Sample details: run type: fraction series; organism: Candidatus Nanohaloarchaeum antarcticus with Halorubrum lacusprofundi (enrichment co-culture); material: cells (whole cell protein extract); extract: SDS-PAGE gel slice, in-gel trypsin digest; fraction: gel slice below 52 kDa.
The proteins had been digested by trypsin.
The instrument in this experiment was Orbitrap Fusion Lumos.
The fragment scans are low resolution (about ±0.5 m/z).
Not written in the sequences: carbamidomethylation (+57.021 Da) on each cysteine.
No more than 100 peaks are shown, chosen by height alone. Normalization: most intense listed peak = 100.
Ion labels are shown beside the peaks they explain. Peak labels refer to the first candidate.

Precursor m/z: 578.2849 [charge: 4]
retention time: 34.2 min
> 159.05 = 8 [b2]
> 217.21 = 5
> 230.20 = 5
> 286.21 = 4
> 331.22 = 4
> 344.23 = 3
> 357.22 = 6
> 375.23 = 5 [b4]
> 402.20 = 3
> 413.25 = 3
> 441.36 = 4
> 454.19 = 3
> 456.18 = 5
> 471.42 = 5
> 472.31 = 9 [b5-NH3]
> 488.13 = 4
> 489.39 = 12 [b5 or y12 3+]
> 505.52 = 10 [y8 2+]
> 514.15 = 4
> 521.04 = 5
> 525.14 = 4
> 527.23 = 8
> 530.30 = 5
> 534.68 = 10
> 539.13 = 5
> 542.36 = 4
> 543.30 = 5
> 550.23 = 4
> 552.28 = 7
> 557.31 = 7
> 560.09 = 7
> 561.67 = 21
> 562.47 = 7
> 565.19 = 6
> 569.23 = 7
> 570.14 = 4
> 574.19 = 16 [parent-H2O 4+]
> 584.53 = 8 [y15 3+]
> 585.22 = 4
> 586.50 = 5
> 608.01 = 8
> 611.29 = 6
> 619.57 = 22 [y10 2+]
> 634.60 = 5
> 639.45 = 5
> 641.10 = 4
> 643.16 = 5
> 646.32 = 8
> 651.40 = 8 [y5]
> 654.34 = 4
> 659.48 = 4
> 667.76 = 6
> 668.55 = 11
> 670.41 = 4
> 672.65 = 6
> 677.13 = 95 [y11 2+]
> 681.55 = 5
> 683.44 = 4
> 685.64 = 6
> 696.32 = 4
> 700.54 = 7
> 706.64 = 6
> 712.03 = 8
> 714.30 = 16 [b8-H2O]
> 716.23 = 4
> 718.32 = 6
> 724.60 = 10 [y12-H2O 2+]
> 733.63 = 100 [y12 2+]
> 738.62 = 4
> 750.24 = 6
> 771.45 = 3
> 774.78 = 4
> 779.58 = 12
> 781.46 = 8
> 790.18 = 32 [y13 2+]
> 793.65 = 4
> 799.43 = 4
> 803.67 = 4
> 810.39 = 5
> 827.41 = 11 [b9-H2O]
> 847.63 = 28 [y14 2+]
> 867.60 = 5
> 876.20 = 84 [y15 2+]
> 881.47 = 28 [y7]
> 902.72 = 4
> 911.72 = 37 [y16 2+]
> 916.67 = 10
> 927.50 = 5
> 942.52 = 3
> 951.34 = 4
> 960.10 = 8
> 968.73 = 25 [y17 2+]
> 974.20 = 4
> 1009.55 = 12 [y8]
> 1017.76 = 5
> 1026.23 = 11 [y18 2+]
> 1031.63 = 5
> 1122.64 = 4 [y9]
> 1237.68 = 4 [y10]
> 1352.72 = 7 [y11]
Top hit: SATDNAGDIIDDLKTEYNKAR - 0.99
Formula: C96H156N28O38; Precursor error: -1.3 ppm; Matched intensity: 59%; Cleavages seen: 14 of 20; Observed mass: 2309.110 Da